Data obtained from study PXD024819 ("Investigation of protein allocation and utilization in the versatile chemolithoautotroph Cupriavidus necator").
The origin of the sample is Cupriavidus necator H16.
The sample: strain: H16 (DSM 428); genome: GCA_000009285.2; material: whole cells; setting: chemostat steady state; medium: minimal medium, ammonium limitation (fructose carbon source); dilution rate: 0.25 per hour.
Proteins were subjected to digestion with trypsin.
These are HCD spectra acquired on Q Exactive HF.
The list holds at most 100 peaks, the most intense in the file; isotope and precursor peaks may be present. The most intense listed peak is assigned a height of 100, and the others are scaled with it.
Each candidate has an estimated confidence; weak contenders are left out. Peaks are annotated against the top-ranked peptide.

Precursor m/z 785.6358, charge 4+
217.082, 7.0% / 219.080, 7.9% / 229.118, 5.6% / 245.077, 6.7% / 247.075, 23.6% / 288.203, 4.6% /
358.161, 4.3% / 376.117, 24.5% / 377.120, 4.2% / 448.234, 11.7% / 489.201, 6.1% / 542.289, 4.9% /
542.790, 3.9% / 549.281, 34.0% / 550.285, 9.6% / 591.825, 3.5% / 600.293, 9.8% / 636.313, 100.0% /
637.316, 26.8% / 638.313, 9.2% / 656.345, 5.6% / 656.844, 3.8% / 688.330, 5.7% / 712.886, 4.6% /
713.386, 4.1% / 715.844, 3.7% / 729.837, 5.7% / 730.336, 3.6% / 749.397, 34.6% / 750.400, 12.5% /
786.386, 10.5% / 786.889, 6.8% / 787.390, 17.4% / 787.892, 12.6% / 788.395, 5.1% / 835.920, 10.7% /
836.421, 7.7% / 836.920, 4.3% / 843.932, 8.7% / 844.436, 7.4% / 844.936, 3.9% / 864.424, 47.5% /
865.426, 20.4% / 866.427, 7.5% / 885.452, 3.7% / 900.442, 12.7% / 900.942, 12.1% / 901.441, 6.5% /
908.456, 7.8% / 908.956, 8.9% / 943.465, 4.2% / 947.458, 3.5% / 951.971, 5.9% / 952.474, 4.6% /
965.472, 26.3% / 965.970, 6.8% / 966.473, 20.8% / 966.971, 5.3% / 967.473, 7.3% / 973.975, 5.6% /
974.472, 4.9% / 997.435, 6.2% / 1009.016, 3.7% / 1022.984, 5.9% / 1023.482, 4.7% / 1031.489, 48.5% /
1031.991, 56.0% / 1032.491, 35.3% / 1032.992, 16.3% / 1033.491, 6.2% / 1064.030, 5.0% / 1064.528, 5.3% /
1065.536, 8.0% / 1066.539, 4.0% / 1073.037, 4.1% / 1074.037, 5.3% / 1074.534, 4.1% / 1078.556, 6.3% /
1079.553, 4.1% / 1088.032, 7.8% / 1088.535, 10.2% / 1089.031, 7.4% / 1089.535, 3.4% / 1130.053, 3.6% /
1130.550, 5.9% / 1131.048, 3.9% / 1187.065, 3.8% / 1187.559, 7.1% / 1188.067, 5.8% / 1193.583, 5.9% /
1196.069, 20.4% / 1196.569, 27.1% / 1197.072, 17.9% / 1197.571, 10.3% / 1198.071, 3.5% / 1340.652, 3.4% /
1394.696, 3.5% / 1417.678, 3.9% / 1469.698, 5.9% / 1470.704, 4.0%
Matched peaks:
ion	m/z
y2 +IR	288.203
y3 +C[Carbamidomethyl]	448.234
y4 +T	549.281
y5 +S	636.313
y6 +L	749.397
y7 +D	864.424
y8 +T	965.472
y9 +L	1078.556
y10 +D	1193.583
y11 +F	1340.652
y12 +E	1469.698
b2 +MD	247.075
b3 +E	376.117
b4 +L	489.201
b9	997.435
b13 2+	729.837
b15 2+ +LV	835.920
b16 2+ +E	900.442
b17 2+ +F	973.975
b18 2+ +D	1031.489
b19 2+ +L	1088.032
b21 2+ +TD	1196.069
y8-H2O	947.458
b18-NH3 2+	1022.984
b21-H2O 2+	1187.065
b21-NH3 2+	1187.559
a2	219.080
TD internal	217.082
VE internal	229.118
DE internal	245.077
DEL internal	358.161
b3 iso1	377.120
y4 iso1	550.285
y5 iso1	637.316
y5 iso2	638.313
b13 2+ iso1	730.336
y6 iso1	750.400
b15 2+ iso1	836.421
b15 2+ iso2	836.920
y7 iso1	865.426
y7 iso2	866.427
b16 2+ iso1	900.942
b16 2+ iso2	901.441
y8 iso1	966.473
y8 iso2	967.473
b17 2+ iso1	974.472
b18-NH3 2+ iso1	1023.482
b18 2+ iso1	1031.991
b18 2+ iso2	1032.491
b18 2+ iso3	1032.992
y9 iso1	1079.553
b19 2+ iso1	1088.535
b19 2+ iso2	1089.031
b19 2+ iso3	1089.535
b21-NH3 2+ iso1	1188.067
b21 2+ iso1	1196.569
b21 2+ iso2	1197.072
b21 2+ iso3	1197.571
y12 iso1	1470.704
ID: MDELGVTNHPNLHLVEFDLTDLSTC[Carbamidomethyl]IR
ID confidence: 0.99
Chemical formula: C135H215N37O45S2 | Mass error: +0.9 ppm | Intensity explained: 78% | Backbone bonds with an ion: 16 of 26 | From protein: GDP-mannose 4,6-dehydratase (gmd, Q0K7P5)